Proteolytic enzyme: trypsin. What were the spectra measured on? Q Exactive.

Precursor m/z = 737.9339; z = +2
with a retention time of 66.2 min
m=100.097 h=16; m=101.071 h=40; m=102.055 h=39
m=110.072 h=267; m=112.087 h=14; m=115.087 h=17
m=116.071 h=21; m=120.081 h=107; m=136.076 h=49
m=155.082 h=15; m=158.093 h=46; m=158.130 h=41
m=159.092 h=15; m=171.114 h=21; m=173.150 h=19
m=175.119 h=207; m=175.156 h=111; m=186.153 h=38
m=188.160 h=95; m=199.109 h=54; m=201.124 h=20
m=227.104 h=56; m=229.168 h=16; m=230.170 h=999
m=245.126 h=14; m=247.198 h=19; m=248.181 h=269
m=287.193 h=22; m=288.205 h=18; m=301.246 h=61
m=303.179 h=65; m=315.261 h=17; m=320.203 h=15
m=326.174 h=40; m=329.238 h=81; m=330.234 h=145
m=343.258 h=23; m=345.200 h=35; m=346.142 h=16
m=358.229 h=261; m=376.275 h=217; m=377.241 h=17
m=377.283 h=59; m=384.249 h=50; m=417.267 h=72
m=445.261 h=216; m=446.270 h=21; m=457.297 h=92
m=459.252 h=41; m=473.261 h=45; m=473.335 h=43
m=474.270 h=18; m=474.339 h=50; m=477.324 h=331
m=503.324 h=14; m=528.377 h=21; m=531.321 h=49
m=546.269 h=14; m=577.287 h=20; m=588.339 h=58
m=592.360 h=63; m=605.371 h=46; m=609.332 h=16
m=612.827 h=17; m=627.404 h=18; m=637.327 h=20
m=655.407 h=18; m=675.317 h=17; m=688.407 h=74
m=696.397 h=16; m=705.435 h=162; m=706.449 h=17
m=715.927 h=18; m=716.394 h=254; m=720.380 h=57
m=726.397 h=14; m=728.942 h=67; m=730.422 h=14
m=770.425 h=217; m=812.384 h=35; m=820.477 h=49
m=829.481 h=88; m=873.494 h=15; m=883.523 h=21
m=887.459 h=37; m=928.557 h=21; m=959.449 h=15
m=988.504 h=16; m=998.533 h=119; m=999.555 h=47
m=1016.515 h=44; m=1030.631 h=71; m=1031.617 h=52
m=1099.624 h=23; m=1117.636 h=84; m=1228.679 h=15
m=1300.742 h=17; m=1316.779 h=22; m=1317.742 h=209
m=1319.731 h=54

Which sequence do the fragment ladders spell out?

The precursor appears at m/z 737.9339 with charge 2+; its neutral mass is 1473.853 Da.

y ladder (C-terminus first), start = water + proton (19.018):
y1 376.275: +357.257 = K(+229.16)
y2 477.324: +101.049 = T
y3 592.360: +115.036 = D
y4 705.435: +113.075 = L/I
y5 820.477: +115.042 = D
y? 1117.636: +297.159 = residues not identified by this step
End of the y ladder to MH+: 357.22 = Q with the terminal +229.16

b ions: N-terminus first, starting mass one proton (1.007):
b1 358.229: +357.222 = Q with the terminal +229.16
b2 445.261: +87.032 = S
b4 655.407: +210.146 = a gap (could be L/I + P, in either order)
b5 770.425: +115.018 = D
b6 883.523: +113.098 = L/I
b7 998.533: +115.010 = D
End of the b ladder to MH+ - H2O: 458.32 = a gap (could be K(+229.16) + T, in either order)

Combined: (tmt)-QS[gap 210.146]DLDTK(tmt). These steps give only the mass of each gap. Read L as L or I.

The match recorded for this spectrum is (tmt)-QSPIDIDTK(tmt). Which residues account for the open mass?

PI weighs 210.137, for the gap of 210.146.
Calculated mass 1473.844 Da; observed 1473.853 Da.

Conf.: secure
Matched peaks: 376.275 y(1), 477.324 y(2), 592.360 y(3), 705.435 y(4), 820.477 y(5), 1117.636 y(8), 358.229 b(1), 445.261 b(2), 655.407 b(4), 770.425 b(5), 883.523 b(6), 998.533 b(7), 688.407 y(4)-NH3, 1099.624 y(8)-H2O, 330.234 a(1), 417.267 a(2), 627.404 a(4), 326.174 internal-PID, 101.071 immonium Q, 230.170 intact tag